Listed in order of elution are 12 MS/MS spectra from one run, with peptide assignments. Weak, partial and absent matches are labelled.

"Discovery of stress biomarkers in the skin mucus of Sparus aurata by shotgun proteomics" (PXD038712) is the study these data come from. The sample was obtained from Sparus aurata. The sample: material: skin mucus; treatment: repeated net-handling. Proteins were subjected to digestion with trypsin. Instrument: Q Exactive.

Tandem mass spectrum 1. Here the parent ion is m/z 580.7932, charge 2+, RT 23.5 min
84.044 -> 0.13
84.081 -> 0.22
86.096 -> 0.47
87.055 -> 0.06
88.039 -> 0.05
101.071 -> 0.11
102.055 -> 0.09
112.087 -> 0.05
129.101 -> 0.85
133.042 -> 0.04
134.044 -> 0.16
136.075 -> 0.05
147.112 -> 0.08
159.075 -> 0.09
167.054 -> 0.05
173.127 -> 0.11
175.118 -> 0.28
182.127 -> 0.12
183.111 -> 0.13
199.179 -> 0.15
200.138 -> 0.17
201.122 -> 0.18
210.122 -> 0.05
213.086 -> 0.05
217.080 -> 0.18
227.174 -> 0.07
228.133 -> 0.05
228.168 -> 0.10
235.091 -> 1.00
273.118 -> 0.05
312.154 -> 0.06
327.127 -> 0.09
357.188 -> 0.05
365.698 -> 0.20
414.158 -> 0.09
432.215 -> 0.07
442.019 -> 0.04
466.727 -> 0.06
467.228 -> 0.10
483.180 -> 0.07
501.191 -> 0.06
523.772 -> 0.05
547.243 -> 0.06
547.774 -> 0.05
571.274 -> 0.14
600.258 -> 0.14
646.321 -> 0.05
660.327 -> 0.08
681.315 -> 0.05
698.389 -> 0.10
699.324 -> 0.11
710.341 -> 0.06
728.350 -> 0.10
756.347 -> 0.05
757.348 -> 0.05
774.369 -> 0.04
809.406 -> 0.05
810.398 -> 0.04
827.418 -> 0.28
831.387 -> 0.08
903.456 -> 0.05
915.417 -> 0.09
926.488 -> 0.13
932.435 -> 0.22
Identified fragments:
* 84.044 = E-H2O immonium
* 86.096 = L/I immonium
* 87.055 = N immonium
* 88.039 = D immonium
* 101.071 = a1
* 102.055 = E immonium
* 112.087 = R-NH3 immonium
* 175.118 = y1
* 200.138 = a2
* 210.122 = b2-H2O
* 228.133 = b2
* 273.118 = int. TGN
* 312.154 = b3-NH3
* 432.215 = y3
* 466.727 = y8^2
* 467.228 = y8^2+i
* 547.243 = y4
* 571.274 = p-H2O^2
* 660.327 = y5
* 710.341 = b7-H2O
* 728.350 = b7
* 757.348 = y6-NH3
* 774.369 = y6
* 831.387 = y7
* 915.417 = y8-NH3
* 932.435 = y8
Assignment: QVTGNLDQER at M+1
Probability correct: 0.99
PTMs: none | Order not fixed by the main ion series: Q1-V2, Q8-E9

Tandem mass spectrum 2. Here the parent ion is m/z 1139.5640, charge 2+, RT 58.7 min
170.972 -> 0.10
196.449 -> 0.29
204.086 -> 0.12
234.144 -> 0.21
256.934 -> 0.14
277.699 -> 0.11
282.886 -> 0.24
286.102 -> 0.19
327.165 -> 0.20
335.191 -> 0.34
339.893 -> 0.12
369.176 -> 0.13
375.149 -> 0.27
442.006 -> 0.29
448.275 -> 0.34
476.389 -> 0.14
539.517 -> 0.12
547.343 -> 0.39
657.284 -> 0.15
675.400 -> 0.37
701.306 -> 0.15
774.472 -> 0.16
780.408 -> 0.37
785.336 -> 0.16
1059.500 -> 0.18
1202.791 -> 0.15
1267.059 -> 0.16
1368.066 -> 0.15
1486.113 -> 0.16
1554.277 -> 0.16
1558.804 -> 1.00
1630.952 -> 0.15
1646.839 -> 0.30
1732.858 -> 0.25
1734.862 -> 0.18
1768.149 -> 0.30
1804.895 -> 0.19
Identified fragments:
* 234.144 = y2
* 327.165 = b4-H2O
* 335.191 = y3
* 375.149 = int. SSEA
* 448.275 = y4
* 547.343 = y5
* 657.284 = int. PSSEQQ
* 675.400 = y6
* 701.306 = b8-H2O
* 774.472 = y7
* 1558.804 = y14
* 1732.858 = y16
Assignment: AVSSEASSPSSEQQQVQVLTSK at M+1
Probability correct: 0.90
PTMs: none | Order not fixed by the main ion series: A1-A6, P9-Q15, S21-K22

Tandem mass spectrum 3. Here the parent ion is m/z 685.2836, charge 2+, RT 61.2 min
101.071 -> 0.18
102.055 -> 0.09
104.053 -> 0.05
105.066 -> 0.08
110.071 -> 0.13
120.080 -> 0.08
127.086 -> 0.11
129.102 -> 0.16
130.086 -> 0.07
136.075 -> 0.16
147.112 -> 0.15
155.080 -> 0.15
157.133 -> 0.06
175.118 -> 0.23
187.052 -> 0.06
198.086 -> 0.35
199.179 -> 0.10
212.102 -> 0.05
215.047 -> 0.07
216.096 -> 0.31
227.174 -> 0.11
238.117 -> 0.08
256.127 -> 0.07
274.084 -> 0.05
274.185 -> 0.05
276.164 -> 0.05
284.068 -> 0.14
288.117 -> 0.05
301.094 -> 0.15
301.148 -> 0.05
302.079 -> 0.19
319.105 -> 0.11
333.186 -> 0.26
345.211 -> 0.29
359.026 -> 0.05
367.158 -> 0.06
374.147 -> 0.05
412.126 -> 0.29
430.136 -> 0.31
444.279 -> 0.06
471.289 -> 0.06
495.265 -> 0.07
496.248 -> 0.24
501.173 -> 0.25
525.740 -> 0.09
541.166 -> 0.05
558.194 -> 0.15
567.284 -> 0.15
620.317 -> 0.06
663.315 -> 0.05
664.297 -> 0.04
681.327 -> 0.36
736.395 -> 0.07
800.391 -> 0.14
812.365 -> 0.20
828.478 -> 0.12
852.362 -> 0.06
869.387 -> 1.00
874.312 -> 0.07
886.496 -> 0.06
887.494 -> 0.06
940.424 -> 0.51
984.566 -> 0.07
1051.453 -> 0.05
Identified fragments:
* 104.053 = M immonium
* 136.075 = Y immonium
* 175.118 = y1
* 276.164 = y2
* 301.094 = b3-H2O
* 319.105 = b3
* 333.186 = y3
* 374.147 = int. AGMN
* 412.126 = b4-H2O
* 430.136 = b4
* 496.248 = y4
* 501.173 = b5
* 541.166 = b6-NH3
* 558.194 = b6
* 567.284 = y5
* 663.315 = y6-H2O
* 664.297 = y6-NH3
* 681.327 = y6
* 812.365 = y7
* 852.362 = y8-NH3
* 869.387 = y8
* 874.312 = b9
* 940.424 = y9
* 1051.453 = y10
Assignment: C(+57.02)ASQ(-17.03)AGMNAYGTR
Probability correct: 0.70

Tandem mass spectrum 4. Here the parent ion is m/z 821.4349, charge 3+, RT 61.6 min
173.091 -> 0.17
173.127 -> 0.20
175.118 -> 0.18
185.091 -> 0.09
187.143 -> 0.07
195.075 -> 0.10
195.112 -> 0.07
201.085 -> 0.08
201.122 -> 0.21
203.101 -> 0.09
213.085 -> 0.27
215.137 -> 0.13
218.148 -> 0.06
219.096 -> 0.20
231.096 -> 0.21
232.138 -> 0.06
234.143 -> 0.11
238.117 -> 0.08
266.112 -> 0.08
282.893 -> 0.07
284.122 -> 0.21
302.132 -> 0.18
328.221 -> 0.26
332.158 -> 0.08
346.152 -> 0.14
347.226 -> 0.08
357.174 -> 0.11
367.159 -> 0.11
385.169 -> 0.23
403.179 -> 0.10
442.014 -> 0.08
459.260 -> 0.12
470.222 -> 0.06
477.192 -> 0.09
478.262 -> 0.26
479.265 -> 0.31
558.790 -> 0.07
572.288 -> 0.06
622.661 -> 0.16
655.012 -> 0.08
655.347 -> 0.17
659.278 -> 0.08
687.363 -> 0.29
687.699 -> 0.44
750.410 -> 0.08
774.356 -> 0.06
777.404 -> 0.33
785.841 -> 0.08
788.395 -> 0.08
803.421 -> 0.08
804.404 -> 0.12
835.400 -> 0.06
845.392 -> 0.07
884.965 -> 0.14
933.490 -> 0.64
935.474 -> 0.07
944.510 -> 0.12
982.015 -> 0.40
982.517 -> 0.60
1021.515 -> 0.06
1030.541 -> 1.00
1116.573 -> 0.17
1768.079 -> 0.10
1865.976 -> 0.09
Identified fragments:
* 203.101 = a2
* 213.085 = b2-H2O
* 231.096 = b2
* 234.143 = y2
* 284.122 = b3-H2O
* 302.132 = b3
* 347.226 = y3
* 385.169 = b4-H2O
* 403.179 = b4
* 558.790 = y10^2
* 835.400 = y7
* 884.965 = y16^2
* 933.490 = y17^2
* 982.015 = y18^2
* 982.517 = y18^2+i
* 1030.541 = y19^2
* 1116.573 = y10
* 1865.976 = y17
Assignment: ETATPPPPQTPTKPALTEEELSK
Probability correct: 0.90
PTMs: none | Order not fixed by the main ion series: E1-T2, P8-K13, P14-L16, T17-E20, S22-K23

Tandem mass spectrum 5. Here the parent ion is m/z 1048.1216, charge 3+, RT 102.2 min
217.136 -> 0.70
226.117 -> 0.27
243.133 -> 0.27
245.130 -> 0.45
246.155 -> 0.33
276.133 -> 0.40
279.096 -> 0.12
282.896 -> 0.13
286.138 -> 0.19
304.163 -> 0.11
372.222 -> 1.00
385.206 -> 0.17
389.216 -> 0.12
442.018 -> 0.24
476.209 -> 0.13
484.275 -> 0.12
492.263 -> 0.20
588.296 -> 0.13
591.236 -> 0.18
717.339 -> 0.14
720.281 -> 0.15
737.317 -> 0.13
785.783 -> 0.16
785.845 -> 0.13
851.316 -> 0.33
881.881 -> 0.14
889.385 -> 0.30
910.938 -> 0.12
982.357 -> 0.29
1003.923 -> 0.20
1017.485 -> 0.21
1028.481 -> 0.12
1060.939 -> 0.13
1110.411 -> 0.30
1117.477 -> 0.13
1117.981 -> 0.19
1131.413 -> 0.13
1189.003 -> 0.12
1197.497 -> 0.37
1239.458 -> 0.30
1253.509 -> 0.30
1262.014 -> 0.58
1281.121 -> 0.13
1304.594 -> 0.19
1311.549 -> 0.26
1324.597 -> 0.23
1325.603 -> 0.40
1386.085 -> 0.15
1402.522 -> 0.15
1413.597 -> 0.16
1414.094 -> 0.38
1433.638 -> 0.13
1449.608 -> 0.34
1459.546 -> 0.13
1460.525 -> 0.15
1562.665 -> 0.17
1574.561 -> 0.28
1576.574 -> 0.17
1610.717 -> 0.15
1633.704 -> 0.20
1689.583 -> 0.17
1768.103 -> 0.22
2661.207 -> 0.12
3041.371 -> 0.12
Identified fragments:
* 217.136 = a2
* 226.117 = int. PQ
* 245.130 = b2
* 276.133 = int. AGF
* 286.138 = y5-NH3^2
* 304.163 = int. GFV
* 372.222 = y3
* 588.296 = y5
* 717.339 = y6
* 881.881 = y16^2
* 889.385 = y8
* 1017.485 = y9
* 1060.939 = y19^2
* 1117.477 = y20^2
* 1117.981 = b20-H2O^2
* 1197.497 = y21^2
* 1253.509 = y22-NH3^2
* 1262.014 = y22^2
* 1304.594 = y12
* 1311.549 = y23^2
* 1413.597 = y25^2
* 1414.094 = y25^2+i
* 1433.638 = y13
* 1562.665 = y14
* 1633.704 = y15
Assignment: LMAGFVEC(+57.02)LDNEEAEEGTEKGDESEPQK at M+1
Probability correct: 0.99
PTMs: carbamidomethylation on C8 | Order not fixed by the main ion series: L1-M2, G4-F5, D10-E12, G17-E19, G21-D22, S24-E25, P26-K28

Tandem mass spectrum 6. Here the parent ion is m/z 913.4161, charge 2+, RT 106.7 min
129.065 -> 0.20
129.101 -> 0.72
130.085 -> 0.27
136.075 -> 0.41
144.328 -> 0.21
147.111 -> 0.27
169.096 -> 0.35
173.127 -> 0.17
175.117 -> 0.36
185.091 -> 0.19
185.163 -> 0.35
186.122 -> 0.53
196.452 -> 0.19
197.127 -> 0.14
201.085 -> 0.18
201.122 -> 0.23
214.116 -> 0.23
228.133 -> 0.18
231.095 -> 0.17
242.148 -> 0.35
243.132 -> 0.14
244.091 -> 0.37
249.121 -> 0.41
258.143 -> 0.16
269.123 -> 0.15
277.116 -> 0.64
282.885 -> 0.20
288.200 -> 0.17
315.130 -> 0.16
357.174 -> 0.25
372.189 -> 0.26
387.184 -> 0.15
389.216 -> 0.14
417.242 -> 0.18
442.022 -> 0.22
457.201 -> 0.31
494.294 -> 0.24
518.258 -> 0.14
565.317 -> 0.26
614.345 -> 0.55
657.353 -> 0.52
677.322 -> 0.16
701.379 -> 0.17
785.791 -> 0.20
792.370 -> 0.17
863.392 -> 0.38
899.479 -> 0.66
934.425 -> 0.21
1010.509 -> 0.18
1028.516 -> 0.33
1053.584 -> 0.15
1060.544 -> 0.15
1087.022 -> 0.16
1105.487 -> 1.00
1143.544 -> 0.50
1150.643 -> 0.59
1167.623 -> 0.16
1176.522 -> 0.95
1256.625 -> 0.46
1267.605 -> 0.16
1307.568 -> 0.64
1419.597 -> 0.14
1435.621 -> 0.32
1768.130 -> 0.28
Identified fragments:
* 175.117 = y1
* 249.121 = a2
* 277.116 = b2
* 372.189 = b3-H2O
* 389.216 = int. FIQ
* 417.242 = y3
* 518.258 = b4
* 677.322 = y5
* 863.392 = y7
* 934.425 = y8
* 1105.487 = y10
* 1176.522 = y11
* 1307.568 = y12
* 1435.621 = y13
Assignment: EFIQMAGNAGEMELER at M+1
Probability correct: 0.99
PTMs: none | Order not fixed by the main ion series: E1-F2, G7-N8, G10-E11, M12-E13, L14-E15

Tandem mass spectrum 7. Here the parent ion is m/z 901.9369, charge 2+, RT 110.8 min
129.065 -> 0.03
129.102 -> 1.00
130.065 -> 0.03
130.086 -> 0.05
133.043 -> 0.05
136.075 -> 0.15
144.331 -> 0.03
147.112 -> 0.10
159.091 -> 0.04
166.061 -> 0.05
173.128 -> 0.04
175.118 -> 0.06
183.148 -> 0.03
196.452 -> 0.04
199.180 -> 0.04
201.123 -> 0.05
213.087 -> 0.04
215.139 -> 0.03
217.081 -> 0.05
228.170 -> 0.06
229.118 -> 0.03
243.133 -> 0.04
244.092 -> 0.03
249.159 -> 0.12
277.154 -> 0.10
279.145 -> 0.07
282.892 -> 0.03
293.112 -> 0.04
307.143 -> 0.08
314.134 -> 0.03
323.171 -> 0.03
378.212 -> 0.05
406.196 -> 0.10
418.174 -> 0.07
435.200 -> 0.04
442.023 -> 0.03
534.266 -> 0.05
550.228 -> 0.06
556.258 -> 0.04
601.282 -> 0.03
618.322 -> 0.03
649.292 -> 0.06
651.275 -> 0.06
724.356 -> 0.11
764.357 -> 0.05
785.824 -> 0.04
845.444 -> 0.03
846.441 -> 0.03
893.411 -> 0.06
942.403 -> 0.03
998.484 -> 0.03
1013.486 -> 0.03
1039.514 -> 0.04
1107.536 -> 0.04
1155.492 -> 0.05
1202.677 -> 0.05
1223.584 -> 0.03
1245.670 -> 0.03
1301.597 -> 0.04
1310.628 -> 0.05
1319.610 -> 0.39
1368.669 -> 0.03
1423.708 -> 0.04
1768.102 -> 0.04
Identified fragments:
* 129.102 = y1-H2O
* 130.086 = y1-NH3
* 133.043 = C(cam) immonium
* 147.112 = y1
* 307.143 = y2
* 314.134 = int. PDT
* 418.174 = y3-NH3
* 435.200 = y3
* 550.228 = y4
* 556.258 = int. PDTLE
* 618.322 = b11-H2O^2
* 651.275 = y5
* 724.356 = y12^2
* 764.357 = y6
* 893.411 = y7
* 1039.514 = b9
* 1107.536 = y9
* 1301.597 = y11-H2O
* 1319.610 = y11
* 1368.669 = b12
Assignment: C(+39.99)LVKPDTLELTDQC(+57.02)K
Probability correct: 0.70

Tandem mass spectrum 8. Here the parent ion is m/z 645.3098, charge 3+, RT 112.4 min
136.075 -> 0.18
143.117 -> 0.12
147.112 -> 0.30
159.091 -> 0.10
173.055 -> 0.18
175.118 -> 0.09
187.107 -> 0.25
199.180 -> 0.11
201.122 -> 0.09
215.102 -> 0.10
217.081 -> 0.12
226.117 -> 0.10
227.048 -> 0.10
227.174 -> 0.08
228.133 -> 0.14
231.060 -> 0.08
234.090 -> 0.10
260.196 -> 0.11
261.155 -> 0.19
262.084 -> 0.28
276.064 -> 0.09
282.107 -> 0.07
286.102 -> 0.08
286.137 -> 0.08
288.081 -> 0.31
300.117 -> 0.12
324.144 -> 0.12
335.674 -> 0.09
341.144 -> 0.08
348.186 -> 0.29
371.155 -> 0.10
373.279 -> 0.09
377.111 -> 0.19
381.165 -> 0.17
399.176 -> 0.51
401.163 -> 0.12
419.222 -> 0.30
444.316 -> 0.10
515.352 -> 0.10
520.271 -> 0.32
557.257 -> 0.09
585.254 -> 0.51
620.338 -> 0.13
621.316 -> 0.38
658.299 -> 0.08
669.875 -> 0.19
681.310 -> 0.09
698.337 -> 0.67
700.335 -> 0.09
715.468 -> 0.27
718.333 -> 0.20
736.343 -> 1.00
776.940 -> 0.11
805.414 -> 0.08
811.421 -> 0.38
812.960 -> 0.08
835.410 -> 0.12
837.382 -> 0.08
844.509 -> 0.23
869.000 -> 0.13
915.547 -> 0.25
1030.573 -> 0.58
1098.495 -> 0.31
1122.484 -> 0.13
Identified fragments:
* 147.112 = y1
* 159.091 = W immonium
* 173.055 = int. GD
* 187.107 = int. DV-CO
* 199.180 = int. LI-CO
* 215.102 = int. DV
* 217.081 = int. DT
* 227.174 = int. LI
* 231.060 = int. DD
* 261.155 = y2
* 286.137 = int. IGD
* 288.081 = int. GDD
* 324.144 = int. HW
* 348.186 = y3
* 381.165 = b3-H2O
* 399.176 = b3
* 401.163 = int. IGDD
* 419.222 = y4
* 520.271 = y5
* 557.257 = a4
* 585.254 = b4
* 621.316 = y6
* 681.310 = b5-NH3
* 698.337 = b5
* 718.333 = y7-H2O
* 736.343 = y7
* 811.421 = b6
* 835.410 = y8
* 1098.495 = b9
* 1122.484 = y11
Assignment: NFHWLIGDDVDTTASNK at M+1
Probability correct: 0.99
PTMs: none | Order not fixed by the main ion series: N1-H3, G7-D9

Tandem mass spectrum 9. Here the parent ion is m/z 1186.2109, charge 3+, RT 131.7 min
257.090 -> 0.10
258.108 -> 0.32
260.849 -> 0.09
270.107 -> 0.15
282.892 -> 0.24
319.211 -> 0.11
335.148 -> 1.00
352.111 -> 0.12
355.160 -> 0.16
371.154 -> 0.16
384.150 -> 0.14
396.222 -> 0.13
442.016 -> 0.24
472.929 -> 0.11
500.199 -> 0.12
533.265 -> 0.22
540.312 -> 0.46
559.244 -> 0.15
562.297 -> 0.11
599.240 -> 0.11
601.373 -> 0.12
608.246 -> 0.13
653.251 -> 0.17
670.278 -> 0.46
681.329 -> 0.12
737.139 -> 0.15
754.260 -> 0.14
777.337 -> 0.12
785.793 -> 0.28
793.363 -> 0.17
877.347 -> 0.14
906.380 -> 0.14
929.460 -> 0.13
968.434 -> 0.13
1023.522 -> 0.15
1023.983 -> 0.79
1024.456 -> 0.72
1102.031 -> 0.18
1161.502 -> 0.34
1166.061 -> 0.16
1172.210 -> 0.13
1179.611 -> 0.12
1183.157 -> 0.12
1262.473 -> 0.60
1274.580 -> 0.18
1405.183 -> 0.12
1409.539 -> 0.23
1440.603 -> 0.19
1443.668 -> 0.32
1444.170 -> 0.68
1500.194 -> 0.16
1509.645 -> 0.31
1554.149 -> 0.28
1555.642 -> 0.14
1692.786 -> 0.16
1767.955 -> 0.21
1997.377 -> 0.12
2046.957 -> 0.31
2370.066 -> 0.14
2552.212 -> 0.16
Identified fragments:
* 270.107 = int. PGD
* 335.148 = y2
* 355.160 = int. PEQ
* 384.150 = int. PGDN
* 599.240 = int. PGDNSQ
* 653.251 = b7-NH3
* 670.278 = b7
* 793.363 = y6
* 1023.983 = y18^2
* 1024.456 = y9
* 1102.031 = y20^2
* 1161.502 = y10
* 1166.061 = y22^2
* 1274.580 = y11
* 1443.668 = y27^2
* 1444.170 = y27^2+i
* 1509.645 = b16
* 2046.957 = y18
Assignment: APGDNSQPSQDQGAGVPEQFTGLLHGSSPVFDC(+57.02)R at M+1
Probability correct: 0.85
PTMs: carbamidomethylation on C33 | Order not fixed by the main ion series: A1-Q7, P8-Q12, G13-A14, G15-V16, P17-L23, G26-S28, P29-D32, C33-R34

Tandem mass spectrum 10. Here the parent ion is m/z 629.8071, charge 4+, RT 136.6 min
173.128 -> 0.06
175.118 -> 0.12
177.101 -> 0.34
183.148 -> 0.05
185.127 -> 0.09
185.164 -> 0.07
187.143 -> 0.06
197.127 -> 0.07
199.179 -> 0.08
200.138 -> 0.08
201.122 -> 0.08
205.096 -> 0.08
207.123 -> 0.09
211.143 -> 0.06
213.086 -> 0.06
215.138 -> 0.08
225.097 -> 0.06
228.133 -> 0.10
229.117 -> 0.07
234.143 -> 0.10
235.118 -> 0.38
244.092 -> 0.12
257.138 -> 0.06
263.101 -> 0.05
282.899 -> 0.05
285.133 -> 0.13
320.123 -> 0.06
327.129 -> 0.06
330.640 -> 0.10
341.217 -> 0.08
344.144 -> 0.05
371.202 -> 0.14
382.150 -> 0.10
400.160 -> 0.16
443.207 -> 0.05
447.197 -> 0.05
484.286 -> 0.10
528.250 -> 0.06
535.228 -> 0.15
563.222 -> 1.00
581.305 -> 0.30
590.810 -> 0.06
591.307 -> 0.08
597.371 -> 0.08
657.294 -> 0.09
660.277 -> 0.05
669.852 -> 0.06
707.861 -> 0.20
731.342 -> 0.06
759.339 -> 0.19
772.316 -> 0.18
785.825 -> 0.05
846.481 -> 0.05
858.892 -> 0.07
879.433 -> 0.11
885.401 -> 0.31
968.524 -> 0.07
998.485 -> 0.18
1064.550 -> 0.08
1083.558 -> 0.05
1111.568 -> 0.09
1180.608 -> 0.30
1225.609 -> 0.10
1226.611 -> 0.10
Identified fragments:
* 177.101 = y3-H2O^2
* 197.127 = int. PV
* 201.122 = int. VE-CO
* 207.123 = int. PH-CO
* 213.086 = int. DP
* 225.097 = int. HS
* 229.117 = int. VE
* 234.143 = y2
* 235.118 = int. PH
* 244.092 = int. N(+0.98)GA
* 257.138 = a2
* 263.101 = int. FD
* 285.133 = b2
* 330.640 = b5^2
* 344.144 = int. VED
* 371.202 = y3
* 382.150 = b3-H2O
* 400.160 = b3
* 447.197 = int. DPHP
* 484.286 = y4
* 535.228 = a4
* 563.222 = b4
* 590.810 = y11^2
* 591.307 = y11^2+i
* 597.371 = y5
* 660.277 = b5
* 707.861 = y13^2
* 759.339 = b6
* 879.433 = y16^2
* 968.524 = y9
* 1083.558 = y10
* 1180.608 = y11
Assignment: HFDYPVVEDPHPN(+0.98)GAGWLIHSK
Probability correct: 0.98
PTMs: deamidation on N13 | Order not fixed by the main ion series: H1-F2, V7-D9, P10-H11, G14-W17, S21-K22

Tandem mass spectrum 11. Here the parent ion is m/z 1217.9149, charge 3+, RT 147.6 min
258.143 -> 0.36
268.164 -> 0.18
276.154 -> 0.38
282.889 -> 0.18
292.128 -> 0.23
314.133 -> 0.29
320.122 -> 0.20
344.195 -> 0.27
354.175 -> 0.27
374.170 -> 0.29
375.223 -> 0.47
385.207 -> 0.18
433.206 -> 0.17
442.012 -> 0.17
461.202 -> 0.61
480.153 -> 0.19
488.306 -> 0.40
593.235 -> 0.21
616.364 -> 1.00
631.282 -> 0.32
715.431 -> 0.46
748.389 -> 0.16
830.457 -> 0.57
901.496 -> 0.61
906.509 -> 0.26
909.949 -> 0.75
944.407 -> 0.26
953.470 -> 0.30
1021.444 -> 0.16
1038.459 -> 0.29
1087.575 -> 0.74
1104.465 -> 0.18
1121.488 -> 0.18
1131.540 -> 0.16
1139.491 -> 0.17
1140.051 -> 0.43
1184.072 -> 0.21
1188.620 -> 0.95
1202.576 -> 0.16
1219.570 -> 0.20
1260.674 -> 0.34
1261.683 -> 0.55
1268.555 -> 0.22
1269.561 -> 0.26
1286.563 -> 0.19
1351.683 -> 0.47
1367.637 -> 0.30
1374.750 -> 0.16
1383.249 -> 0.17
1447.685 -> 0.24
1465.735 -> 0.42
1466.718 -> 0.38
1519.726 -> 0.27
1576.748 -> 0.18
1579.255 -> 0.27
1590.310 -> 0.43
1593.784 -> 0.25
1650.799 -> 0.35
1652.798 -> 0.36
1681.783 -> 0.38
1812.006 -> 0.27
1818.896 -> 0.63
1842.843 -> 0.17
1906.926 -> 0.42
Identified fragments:
* 258.143 = y2-H2O
* 276.154 = y2
* 314.133 = int. SPE
* 354.175 = int. PAGQ
* 374.170 = int. PEF
* 375.223 = y3
* 433.206 = int. TFSP
* 461.202 = int. FSPE
* 480.153 = b4-H2O
* 488.306 = y4
* 593.235 = b5-H2O
* 616.364 = y6
* 631.282 = int. PAGQNY
* 715.431 = y7
* 830.457 = y8
* 901.496 = y9
* 909.949 = y17^2
* 953.470 = y18^2
* 1038.459 = b9
* 1087.575 = y10
* 1121.488 = b10-H2O
* 1131.540 = y21-NH3^2
* 1139.491 = b10
* 1140.051 = y21^2
* 1188.620 = y11
* 1268.555 = b11-H2O
* 1269.561 = b11-H2O+i
* 1286.563 = b11
* 1351.683 = y12
* 1465.735 = y13
* 1576.748 = y14-NH3
* 1593.784 = y14
* 1650.799 = y15
* 1818.896 = y17
Assignment: SC(+57.02)YSLADQLTFSPEFSPAGQNYTWADVGALVEK
Probability correct: 0.90
PTMs: carbamidomethylation on C2 | Order not fixed by the main ion series: S1-L9, P13-F15, P17-A18, G28-A29, E32-K33

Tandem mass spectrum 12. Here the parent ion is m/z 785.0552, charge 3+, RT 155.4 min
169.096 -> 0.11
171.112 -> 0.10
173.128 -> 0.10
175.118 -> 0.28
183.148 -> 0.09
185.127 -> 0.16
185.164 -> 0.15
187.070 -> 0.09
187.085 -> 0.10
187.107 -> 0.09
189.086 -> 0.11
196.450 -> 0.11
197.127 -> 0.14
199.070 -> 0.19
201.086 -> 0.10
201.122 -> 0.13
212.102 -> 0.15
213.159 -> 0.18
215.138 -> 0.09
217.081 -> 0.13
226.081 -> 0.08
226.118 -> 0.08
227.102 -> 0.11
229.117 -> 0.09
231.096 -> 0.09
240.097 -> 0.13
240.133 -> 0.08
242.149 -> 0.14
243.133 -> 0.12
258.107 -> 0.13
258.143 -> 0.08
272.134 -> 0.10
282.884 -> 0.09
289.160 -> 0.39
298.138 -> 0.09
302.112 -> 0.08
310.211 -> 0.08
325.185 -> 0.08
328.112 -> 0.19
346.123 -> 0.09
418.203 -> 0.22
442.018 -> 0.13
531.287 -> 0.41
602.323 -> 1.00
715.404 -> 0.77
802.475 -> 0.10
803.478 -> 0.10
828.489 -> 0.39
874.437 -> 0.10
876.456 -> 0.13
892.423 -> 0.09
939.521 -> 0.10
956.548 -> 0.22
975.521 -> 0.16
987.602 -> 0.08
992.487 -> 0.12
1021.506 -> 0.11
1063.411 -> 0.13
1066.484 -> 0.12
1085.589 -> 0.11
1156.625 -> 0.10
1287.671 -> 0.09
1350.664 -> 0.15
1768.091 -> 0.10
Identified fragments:
* 171.112 = int. LG
* 173.128 = int. SL-CO
* 175.118 = y1
* 185.127 = int. IA
* 201.086 = int. AE
* 201.122 = int. SL
* 215.138 = int. LE-CO
* 229.117 = int. DL
* 240.097 = int. EQ-H2O
* 242.149 = int. QL
* 243.133 = int. LE
* 258.107 = int. EQ
* 272.134 = y2-NH3
* 289.160 = y2
* 418.203 = y3
* 531.287 = y4
* 602.323 = y5
* 715.404 = y6
* 828.489 = y7
* 939.521 = y8-NH3
* 956.548 = y8
* 1066.484 = b10
* 1085.589 = y9
* 1156.625 = y10
* 1287.671 = y11
Assignment: MSDLGQSLYAMAEQLIALENR
Probability correct: 0.99
PTMs: none | Order not fixed by the main ion series: M1-A10